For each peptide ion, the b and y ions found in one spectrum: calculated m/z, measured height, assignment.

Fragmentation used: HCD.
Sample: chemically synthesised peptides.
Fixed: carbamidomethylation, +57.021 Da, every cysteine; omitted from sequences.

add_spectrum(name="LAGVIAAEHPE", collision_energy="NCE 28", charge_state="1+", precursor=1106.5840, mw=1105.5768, peaks=[
    (242.150, 0.01, "b3"),
    (245.113, 0.10, "y2"),
    (341.218, 0.07, "b4"),
    (382.172, 0.37, "y3"),
    (454.302, 0.05, "b5"),
    (511.215, 0.10, "y4"),
    (525.340, 0.07, "b6"),
    (582.252, 0.11, "y5"),
    (596.377, 0.07, "b7"),
    (653.289, 0.12, "y6"),
    (725.419, 0.25, "b8"),
    (766.373, 0.05, "y7"),
    (862.478, 1.00, "b9"),
    (922.463, 0.04, "y9"),
    (959.531, 0.04, "b10")
])

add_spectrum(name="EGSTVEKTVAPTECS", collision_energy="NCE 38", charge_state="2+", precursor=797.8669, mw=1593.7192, peaks=[
    (106.050, 0.05, "y1"),
    (187.071, 0.07, "b2"),
    (266.081, 1.00, "y2"),
    (274.103, 0.05, "b3"),
    (375.151, 0.07, "b4"),
    (395.123, 0.09, "y3"),
    (474.219, 0.07, "b5"),
    (496.171, 0.05, "y4"),
    (593.224, 0.48, "y5"),
    (603.262, 0.05, "b6"),
    (664.261, 0.11, "y6"),
    (731.357, 0.08, "b7"),
    (832.405, 0.17, "b8"),
    (931.473, 0.08, "b9"),
    (1002.510, 0.13, "b10")
])

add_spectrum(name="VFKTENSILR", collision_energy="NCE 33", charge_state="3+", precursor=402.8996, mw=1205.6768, peaks=[
    (175.119, 0.32, "y1"),
    (247.144, 0.02, "b2"),
    (288.203, 0.36, "y2"),
    (401.287, 0.16, "y3"),
    (480.777, 0.25, "y8²⁺"),
    (488.319, 0.22, "y4"),
    (554.311, 0.07, "y9²⁺"),
    (602.362, 0.20, "y5"),
    (605.329, 0.02, "b5"),
    (731.405, 0.27, "y6"),
    (832.452, 1.00, "y7"),
    (960.547, 0.03, "y8")
])

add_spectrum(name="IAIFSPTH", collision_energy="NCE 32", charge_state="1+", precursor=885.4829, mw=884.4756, peaks=[
    (156.077, 0.64, "y1"),
    (185.128, 0.15, "b2"),
    (257.124, 0.21, "y2"),
    (298.213, 0.17, "b3"),
    (354.177, 1.00, "y3"),
    (441.209, 0.41, "y4"),
    (532.313, 0.02, "b5"),
    (588.278, 0.16, "y5"),
    (701.362, 0.08, "y6"),
    (772.399, 0.06, "y7")
])

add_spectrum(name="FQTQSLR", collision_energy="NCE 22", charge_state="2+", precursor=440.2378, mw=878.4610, peaks=[
    (175.119, 0.03, "y1"),
    (276.134, 0.38, "b2"),
    (288.203, 0.02, "y2"),
    (302.674, 0.01, "y5²⁺"),
    (366.704, 0.05, "y6²⁺"),
    (375.235, 0.07, "y3"),
    (377.182, 0.03, "b3"),
    (503.294, 0.11, "y4"),
    (604.341, 1.00, "y5"),
    (732.400, 0.07, "y6")
])

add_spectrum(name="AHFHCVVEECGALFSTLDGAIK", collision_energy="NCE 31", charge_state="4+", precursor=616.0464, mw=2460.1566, peaks=[
    (147.113, 0.10, "y1"),
    (209.103, 0.07, "b2"),
    (260.197, 0.09, "y2"),
    (327.134, 0.06, "b5²⁺"),
    (331.234, 0.03, "y3"),
    (356.172, 0.03, "b3"),
    (359.211, 0.03, "y7²⁺"),
    (376.668, 0.15, "b6²⁺"),
    (388.255, 0.27, "y4"),
    (402.727, 0.03, "y8²⁺"),
    (426.203, 0.12, "b7²⁺"),
    (466.529, 0.01, "b12³⁺"),
    (476.261, 0.03, "y9²⁺"),
    (490.724, 0.27, "b8²⁺"),
    (493.231, 0.05, "b4"),
    (503.282, 0.30, "y5"),
    (555.245, 0.35, "b9²⁺"),
    (616.366, 0.57, "y6"),
    (635.261, 0.20, "b10²⁺"),
    (653.261, 0.05, "b5"),
    (663.771, 0.93, "b11²⁺"),
    (699.290, 1.00, "b12²⁺"),
    (717.414, 0.44, "y7"),
    (752.330, 0.15, "b6"),
    (755.832, 0.18, "b13²⁺"),
    (804.446, 0.93, "y8"),
    (829.366, 0.03, "b14²⁺"),
    (851.398, 0.23, "b7"),
    (951.515, 0.55, "y9"),
    (980.441, 0.15, "b8"),
    (1064.599, 0.10, "y10"),
    (1109.483, 0.12, "b9"),
    (1326.535, 0.02, "b11"),
    (1397.573, 0.06, "b12")
])

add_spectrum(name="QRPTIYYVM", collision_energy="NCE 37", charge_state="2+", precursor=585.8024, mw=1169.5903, peaks=[
    (150.058, 0.34, "y1"),
    (249.127, 0.18, "y2"),
    (285.167, 0.10, "b2"),
    (380.211, 0.03, "b6²⁺"),
    (461.743, 0.01, "b7²⁺"),
    (483.267, 0.06, "b4"),
    (596.352, 0.46, "b5"),
    (759.415, 1.00, "b6"),
    (922.478, 0.61, "b7"),
    (1021.547, 0.04, "b8")
])